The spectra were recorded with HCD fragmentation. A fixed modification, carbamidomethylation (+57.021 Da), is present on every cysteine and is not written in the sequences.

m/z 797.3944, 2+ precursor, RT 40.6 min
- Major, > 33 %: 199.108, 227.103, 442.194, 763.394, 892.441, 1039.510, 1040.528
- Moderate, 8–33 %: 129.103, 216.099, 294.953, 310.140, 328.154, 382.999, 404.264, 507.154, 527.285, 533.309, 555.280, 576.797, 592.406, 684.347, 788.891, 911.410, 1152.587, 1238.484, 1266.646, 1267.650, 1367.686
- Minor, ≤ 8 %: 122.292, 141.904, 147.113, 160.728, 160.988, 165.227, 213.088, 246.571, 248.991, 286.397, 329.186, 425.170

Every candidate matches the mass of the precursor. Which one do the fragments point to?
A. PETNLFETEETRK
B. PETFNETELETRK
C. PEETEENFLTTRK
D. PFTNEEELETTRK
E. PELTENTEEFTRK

Candidate A: PETNLFETEETRK. Tally of matched b and y ions: 15 for A, 8 for B, 5 for C, 2 for D and 5 for E.

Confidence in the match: 99%
Peak identities:
147.113: y1
404.264: y3
533.309: y4
763.394: y6
892.441: y7
1039.510: y8
1152.587: y9
576.797: y9²⁺
1266.646: y10
1367.686: y11
684.347: y11²⁺
227.103: b2
328.154: b3
442.194: b4
555.280: b5
129.103: y1-H2O
310.140: b3-H2O
425.170: b4-NH3
199.108: a2
527.285: a5
216.099: int(TN)
1267.650: y10 13C